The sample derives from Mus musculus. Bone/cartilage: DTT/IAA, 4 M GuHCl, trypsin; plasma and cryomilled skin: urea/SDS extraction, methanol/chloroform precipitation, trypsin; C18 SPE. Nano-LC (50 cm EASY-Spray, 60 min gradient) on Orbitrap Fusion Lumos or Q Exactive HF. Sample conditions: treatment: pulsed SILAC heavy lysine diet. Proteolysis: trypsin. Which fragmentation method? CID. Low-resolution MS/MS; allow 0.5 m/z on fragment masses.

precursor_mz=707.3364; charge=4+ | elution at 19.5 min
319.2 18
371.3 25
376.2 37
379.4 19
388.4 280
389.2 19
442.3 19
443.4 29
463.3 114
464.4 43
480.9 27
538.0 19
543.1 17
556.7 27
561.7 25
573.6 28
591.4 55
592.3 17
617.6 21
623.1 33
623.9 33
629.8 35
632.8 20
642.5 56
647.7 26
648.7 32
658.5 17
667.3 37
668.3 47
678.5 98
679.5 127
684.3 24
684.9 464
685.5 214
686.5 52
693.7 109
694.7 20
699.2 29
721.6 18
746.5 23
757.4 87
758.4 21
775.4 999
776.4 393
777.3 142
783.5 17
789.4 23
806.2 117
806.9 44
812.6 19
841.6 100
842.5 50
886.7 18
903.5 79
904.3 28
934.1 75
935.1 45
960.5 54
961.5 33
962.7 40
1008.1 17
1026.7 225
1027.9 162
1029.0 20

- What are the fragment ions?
  376.2 y4; 463.3 y5; 591.4 y6; 678.5 y7; 775.4 y8; 388.4 y8++; 903.5 y9; 960.5 y10; 693.7 b13++; 806.2 b15++; 841.6 b16++; 934.1 b18++; 962.7 b19++; 1026.7 b20++; 684.9 b20+++; 757.4 y8-H2O; 592.3 y6 isotope; 776.4 y8 isotope; 904.3 y9 isotope; 961.5 y10 isotope

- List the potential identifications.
  GRPQGTSQDSSRQPQAGQGQPSQSGSGR, near certain, 99%